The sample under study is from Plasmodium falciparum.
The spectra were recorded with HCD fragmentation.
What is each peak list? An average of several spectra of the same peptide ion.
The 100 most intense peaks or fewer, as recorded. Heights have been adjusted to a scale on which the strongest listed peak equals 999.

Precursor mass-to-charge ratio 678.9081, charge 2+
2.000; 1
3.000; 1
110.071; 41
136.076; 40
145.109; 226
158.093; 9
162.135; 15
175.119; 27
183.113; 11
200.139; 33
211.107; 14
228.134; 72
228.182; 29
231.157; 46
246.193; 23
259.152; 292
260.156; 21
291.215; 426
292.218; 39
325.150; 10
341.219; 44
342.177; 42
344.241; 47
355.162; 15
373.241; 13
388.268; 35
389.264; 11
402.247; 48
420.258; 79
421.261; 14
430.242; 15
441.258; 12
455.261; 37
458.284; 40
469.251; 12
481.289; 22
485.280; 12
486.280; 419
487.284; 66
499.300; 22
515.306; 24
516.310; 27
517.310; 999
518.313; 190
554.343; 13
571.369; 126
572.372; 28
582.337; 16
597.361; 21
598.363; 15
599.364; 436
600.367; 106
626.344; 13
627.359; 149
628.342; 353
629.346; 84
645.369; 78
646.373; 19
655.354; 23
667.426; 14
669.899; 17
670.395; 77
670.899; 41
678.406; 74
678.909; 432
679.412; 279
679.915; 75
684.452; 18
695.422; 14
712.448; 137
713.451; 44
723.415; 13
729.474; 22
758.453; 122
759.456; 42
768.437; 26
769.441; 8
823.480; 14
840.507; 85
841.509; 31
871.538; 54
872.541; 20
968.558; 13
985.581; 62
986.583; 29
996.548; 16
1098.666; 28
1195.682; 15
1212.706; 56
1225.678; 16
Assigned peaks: 291.215 y1 | 420.258 y2 | 517.310 y3 | 645.369 y4 | 758.453 y5 | 871.538 y6 | 985.581 y7 | 1098.666 y8 | 259.152 b1 | 486.280 b3 | 599.364 b4 | 712.448 b5 | 840.507 b6 | 402.247 y2-H2O | 499.300 y3-H2O | 627.359 y4-H2O | 628.342 y4-NH3 | 968.558 y7-NH3 | 469.251 b3-NH3 | 582.337 b4-NH3 | 695.422 b5-NH3 | 823.480 b6-NH3 | 231.157 a1 | 344.241 a2 | 458.284 a3 | 571.369 a4 | 684.452 a5 | 669.899 precursor-H2O++ | 670.395 precursor-NH3++ | 678.909 precursor++ | 200.139 internal IN-CO | 228.134 internal IN | 341.219 internal INL | 355.162 internal QPE | 145.109 intact tag | 260.156 b1 iso1 | 292.218 y1 iso1 | 421.261 y2 iso1 | 487.284 b3 iso1 | 518.313 y3 iso1 | 572.372 a4 iso1 | 600.367 b4 iso1 | 629.346 y4-NH3 iso1 | 646.373 y4 iso1 | 670.899 precursor-NH3++ iso1 | 679.412 precursor++ iso1 | 679.915 precursor++ iso2 | 713.451 b5 iso1 | 759.456 y5 iso1 | 841.509 b6 iso1 | 872.541 y6 iso1 | 986.583 y7 iso1
Peptide matches:
1. (itraq4)-NINLIQPEK(itraq4) [99%]
Cleavages seen: 8 of 8